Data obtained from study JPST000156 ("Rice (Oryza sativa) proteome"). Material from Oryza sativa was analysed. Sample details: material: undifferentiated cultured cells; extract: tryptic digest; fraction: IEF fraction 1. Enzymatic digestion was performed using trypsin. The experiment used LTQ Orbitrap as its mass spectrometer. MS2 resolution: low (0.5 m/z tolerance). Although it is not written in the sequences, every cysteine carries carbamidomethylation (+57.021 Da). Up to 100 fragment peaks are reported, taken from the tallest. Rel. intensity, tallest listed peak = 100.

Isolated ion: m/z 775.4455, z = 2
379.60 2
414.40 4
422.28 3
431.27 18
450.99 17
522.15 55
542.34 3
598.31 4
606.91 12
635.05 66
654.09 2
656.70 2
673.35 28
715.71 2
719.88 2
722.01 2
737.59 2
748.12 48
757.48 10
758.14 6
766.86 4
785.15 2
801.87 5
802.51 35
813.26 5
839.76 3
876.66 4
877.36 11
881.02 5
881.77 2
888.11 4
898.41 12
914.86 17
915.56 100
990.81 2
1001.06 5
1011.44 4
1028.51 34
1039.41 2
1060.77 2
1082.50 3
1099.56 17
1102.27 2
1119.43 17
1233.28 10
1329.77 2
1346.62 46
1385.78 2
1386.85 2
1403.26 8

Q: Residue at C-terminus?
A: Lysine (K)

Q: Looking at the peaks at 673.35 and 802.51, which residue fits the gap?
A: The match is glutamate (E): gap 129.16, residue mass 129.04.

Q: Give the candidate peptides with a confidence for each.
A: (pyro)-QLILAILENQNLGK
Chance of being right: 0.99

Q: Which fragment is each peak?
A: 431.27 [y(4)] | 450.99 [b(4)] | 522.15 [b(5)] | 606.91 [y(11)++] | 635.05 [b(6)] | 673.35 [y(6)] | 719.88 [y(13)++] | 748.12 [b(7)] | 785.15 [y(7)-NH3] | 802.51 [y(7)] | 877.36 [b(8)] | 898.41 [y(8)-NH3] | 915.56 [y(8)] | 1011.44 [y(9)-NH3] | 1028.51 [y(9)] | 1082.50 [y(10)-NH3] | 1099.56 [y(10)] | 1119.43 [b(10)] | 1233.28 [b(11)] | 1346.62 [b(12)] | 1385.78 [b(13)-H2O] | 1386.85 [b(13)-H2O iso1]

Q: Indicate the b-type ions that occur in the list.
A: b4, b5, b6, b7, b8, b10, b11 and b12.

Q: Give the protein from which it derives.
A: Os11g0615200 protein (Os11g0615200, A0A8J8XM54), residues 36 to 49; it is shared, with other genes numbering 1.

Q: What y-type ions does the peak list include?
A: y4, y6, y7, y8, y9, y10, y11 and y13.